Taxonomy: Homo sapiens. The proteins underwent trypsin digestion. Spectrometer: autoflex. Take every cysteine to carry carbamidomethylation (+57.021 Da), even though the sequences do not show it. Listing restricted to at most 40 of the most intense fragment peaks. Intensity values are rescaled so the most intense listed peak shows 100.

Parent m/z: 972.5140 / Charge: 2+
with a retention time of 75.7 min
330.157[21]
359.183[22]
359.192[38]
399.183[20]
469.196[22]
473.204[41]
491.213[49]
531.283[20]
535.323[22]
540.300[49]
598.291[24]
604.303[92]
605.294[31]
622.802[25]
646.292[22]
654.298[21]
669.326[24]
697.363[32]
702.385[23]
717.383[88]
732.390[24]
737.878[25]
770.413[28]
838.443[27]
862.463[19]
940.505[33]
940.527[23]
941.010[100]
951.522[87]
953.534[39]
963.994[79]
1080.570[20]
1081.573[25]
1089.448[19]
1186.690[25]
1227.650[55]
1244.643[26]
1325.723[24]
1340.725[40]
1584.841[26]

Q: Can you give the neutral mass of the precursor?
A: By the relation M = (m/z − 1.00728) × 2, M is 1943.013 Da.

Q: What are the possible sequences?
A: {"M[Oxidation]LTELLFELHVAATPDK": "99%"}

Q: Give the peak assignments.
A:
b5: 604.303
b6: 717.383
y9: 951.522
prec-NH3++: 963.994
y11: 1227.650
b4: 491.213
b5-CH4SO: 540.300
b4-H2O: 473.204
y12: 1340.725
y3: 359.192
y8: 838.443
y10 isotope: 1081.573
y10: 1080.570
y5: 531.283

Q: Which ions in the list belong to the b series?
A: b4, b5 and b6.

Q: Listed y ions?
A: y3, y5, y8, y9, y10, y11 and y12.

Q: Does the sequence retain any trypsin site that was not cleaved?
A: Missed sites: 0.